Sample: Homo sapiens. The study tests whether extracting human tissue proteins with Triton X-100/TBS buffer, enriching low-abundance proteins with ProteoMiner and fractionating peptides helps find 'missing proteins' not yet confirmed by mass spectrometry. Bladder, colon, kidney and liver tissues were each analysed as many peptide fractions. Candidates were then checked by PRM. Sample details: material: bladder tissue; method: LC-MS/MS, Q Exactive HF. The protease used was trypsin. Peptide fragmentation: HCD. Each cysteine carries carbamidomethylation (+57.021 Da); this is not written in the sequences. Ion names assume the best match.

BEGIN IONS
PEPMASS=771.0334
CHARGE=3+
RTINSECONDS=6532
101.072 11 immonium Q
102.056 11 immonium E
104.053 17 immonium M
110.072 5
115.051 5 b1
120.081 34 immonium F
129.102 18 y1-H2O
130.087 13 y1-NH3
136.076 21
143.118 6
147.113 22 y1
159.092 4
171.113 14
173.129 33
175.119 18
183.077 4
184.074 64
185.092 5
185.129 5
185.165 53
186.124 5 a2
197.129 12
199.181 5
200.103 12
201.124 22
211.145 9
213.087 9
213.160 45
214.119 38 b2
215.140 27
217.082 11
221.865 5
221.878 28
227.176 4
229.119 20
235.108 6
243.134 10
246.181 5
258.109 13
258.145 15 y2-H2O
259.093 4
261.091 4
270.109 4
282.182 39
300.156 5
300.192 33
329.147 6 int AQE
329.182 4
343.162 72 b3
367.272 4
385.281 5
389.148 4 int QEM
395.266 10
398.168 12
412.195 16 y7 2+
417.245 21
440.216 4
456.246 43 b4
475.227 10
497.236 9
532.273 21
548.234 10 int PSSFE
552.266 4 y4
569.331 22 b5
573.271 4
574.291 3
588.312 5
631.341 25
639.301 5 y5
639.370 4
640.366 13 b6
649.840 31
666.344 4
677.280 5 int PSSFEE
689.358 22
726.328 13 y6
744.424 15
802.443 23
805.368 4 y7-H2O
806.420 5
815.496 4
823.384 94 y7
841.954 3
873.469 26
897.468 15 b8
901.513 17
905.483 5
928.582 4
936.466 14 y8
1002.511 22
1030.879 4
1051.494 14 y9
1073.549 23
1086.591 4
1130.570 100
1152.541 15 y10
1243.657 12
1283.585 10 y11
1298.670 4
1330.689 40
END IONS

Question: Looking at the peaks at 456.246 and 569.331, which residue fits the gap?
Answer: With a residue mass of 113.084, leucine or isoleucine (L/I) matches the gap of 113.085.

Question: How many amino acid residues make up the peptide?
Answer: 20 residues.

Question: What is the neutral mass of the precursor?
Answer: First m/z − 1.00728, then × 3: 2310.078 Da.

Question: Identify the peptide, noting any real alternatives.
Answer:
1. (+43.01)-AVEILAQEMMTDLPSSFEEK	firm, 99%

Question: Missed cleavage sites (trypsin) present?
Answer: None present.